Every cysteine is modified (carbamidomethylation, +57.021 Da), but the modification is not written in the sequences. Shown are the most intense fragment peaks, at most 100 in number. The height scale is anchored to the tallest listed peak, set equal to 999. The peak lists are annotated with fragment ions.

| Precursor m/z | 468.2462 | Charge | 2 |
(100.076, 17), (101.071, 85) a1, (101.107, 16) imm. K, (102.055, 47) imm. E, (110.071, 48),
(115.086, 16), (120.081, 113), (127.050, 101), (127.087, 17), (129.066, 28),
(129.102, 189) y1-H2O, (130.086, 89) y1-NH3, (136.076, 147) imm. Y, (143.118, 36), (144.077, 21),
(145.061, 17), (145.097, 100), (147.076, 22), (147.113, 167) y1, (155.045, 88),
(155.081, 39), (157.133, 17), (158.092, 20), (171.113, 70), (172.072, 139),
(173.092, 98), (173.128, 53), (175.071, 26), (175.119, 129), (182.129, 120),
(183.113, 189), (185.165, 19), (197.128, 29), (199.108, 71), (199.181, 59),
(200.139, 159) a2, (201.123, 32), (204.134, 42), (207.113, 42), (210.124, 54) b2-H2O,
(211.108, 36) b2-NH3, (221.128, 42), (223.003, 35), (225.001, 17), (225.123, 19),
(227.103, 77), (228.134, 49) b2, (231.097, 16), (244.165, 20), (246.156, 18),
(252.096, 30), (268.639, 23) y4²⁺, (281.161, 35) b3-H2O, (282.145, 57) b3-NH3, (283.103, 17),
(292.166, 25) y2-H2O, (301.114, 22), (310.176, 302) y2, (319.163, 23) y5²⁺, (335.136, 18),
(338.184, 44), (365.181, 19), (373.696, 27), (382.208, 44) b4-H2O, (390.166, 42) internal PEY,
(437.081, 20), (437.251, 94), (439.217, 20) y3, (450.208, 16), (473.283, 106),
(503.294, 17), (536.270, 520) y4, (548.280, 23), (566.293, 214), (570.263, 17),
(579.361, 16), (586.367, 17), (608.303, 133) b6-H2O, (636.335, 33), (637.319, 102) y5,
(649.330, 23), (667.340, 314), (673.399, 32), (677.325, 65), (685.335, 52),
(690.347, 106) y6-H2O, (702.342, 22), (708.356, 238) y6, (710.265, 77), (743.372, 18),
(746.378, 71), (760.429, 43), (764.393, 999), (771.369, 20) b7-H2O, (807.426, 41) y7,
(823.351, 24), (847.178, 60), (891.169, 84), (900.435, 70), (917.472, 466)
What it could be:
1. QVATPEYK, confident, 99%
Precursor error: +2.0 ppm
Explained intensity: 35%
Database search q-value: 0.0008
Precursor neutral mass: 934.478 Da
Order taken from the database: none

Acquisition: Organism of origin: Nicotiana benthamiana. Sample details: material: leaf nuclear fractions and isolated Cajal bodies; extract: fluorescence-activated sorted nuclei and particles, crosslink reversed; method: label-free, Orbitrap Exploris 480, top20 HCD; pooled peak list. Peptides were produced with trypsin as the protease. Note that fragments of known charge are reported as if singly charged.